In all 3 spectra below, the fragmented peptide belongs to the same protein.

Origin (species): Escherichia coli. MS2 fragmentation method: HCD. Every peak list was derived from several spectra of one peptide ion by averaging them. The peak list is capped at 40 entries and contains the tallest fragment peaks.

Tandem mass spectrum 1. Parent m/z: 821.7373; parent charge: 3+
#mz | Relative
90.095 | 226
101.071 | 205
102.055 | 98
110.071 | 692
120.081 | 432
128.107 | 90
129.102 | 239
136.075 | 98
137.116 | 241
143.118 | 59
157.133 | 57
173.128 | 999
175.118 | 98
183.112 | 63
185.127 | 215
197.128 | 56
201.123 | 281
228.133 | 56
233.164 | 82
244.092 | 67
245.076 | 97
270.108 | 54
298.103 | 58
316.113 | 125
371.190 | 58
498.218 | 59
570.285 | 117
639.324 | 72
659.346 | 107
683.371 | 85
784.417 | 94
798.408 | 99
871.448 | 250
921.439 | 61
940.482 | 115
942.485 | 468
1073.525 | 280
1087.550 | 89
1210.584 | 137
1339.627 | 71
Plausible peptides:
#1 TVEDAVK[Label:13C(6)15N(2)]EMLEHMASTLAQGER[Label:13C(6)15N(4)]	confident, 99%
Interpreted peaks: 101.071 is immonium Q, 102.055 is immonium E, 110.071 is immonium H, 173.128 is a2, 183.112 is b2-H2O, 185.127 is y1, 201.123 is b2, 245.076 is internal-ED, 298.103 is internal-EDA-H2O, 316.113 is internal-EDA, 371.190 is y3, 498.218 is b5-H2O, 570.285 is y5, 683.371 is y6, 784.417 is y7, 871.448 is y8, 942.485 is y9, 1073.525 is y10, 1210.584 is y11, 1339.627 is y12

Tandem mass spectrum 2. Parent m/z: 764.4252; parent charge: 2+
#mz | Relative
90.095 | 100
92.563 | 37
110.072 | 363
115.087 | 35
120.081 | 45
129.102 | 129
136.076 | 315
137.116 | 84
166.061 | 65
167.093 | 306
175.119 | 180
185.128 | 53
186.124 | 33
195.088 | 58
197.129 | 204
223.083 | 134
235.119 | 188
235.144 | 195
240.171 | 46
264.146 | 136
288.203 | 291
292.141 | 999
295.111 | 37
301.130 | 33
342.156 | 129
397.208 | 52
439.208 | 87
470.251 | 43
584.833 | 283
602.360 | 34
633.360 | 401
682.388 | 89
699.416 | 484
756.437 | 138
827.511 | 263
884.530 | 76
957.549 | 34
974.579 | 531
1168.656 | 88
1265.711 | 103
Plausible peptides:
#1 YVPH[Carbamidomethyl]FKPGKELR	confident, 98%
Interpreted peaks: 110.072 is immonium H, 120.081 is immonium F, 136.076 is immonium Y, 175.119 is y1, 186.124 is internal-GK, 197.129 is internal-VP, 235.144 is a2, 264.146 is internal-PH[Carbamidomethyl]-CO, 288.203 is y2, 292.141 is internal-PH[Carbamidomethyl], 342.156 is internal-H[Carbamidomethyl]F, 439.208 is internal-PH[Carbamidomethyl]F, 470.251 is internal-H[Carbamidomethyl]FK, 584.833 is y9++, 602.360 is y5, 633.360 is y10++, 682.388 is y6-NH3, 699.416 is y6, 827.511 is y7, 957.549 is y8-NH3, 974.579 is y8, 1168.656 is y9, 1265.711 is y10

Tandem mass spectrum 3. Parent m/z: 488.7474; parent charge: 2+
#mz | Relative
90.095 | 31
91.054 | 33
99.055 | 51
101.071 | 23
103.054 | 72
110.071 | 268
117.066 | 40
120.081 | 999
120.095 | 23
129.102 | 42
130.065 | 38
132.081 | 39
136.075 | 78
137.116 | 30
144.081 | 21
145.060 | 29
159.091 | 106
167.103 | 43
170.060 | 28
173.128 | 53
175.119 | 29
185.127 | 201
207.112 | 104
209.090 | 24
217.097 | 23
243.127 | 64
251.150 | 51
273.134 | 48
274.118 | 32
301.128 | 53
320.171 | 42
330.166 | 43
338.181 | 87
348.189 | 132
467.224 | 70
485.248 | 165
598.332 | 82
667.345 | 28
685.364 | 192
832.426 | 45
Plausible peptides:
#1 GSFSLHYR[Label:13C(6)15N(4)]	confident, 99%
Interpreted peaks: 110.071 is immonium H, 117.066 is a2, 120.081 is immonium F, 136.075 is immonium Y, 145.060 is b2, 185.127 is y1, 251.150 is internal-LH, 273.134 is internal-HY-CO, 274.118 is b3-H2O, 301.128 is internal-HY, 320.171 is internal-SLH-H2O, 338.181 is internal-SLH, 348.189 is y2, 485.248 is y3, 598.332 is y4, 685.364 is y5, 832.426 is y6

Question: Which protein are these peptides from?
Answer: Integration host factor subunit beta (ihfB, P0A6Y1).

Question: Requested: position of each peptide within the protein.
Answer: TVEDAVKEMLEHMASTLAQGER (21-42), GSFSLHYR (49-56), YVPHFKPGKELR (76-87).

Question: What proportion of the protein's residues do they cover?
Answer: 42 of the 94 residues, or 45%.